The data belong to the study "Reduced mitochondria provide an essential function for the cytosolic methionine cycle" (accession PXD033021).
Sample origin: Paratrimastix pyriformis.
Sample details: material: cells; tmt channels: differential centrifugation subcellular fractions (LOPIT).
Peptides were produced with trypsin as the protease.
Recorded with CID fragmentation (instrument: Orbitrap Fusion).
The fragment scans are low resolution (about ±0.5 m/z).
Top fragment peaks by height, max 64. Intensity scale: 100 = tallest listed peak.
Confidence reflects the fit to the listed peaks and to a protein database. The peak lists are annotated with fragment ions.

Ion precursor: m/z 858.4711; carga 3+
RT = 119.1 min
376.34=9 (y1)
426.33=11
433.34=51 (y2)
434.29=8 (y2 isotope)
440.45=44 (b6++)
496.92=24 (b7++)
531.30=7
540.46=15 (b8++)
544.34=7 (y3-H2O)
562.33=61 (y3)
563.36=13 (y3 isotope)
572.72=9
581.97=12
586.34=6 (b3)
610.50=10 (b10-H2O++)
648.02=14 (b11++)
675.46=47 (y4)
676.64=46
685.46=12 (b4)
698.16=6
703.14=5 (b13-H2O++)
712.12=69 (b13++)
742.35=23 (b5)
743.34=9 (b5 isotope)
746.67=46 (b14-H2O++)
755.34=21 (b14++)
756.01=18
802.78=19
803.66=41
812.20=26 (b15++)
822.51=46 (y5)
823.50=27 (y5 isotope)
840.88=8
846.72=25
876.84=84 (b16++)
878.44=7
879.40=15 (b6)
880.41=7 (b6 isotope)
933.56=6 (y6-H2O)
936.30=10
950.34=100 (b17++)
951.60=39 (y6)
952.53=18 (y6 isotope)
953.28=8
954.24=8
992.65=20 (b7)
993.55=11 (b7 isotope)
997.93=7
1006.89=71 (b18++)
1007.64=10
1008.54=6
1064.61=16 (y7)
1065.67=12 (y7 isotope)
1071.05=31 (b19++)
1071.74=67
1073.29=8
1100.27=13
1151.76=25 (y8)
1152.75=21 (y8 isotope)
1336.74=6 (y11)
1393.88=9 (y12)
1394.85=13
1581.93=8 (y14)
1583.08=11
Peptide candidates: {"[TMT6plex]-LENVGHISTGGGASLEFLEGK[TMT6plex]": 0.99}
Modifications: a TMT 6/10/11-plex tag on the N-terminus and a TMT 6/10/11-plex tag on K21 | Formula: C108[13C]8H187N27[15N]2O36 | Error: +0.5 ppm | Share of listed intensity explained: 75% | Bond coverage: 17 of 20 | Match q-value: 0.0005 | Source protein: Phosphoglycerate kinase (PGK, A0SNX2) | Protein's organism: Paratrimastix pyriformis | Neutral mass: 2572.391 Da | Order not fixed by the main ion series: L1-N3, G12-A13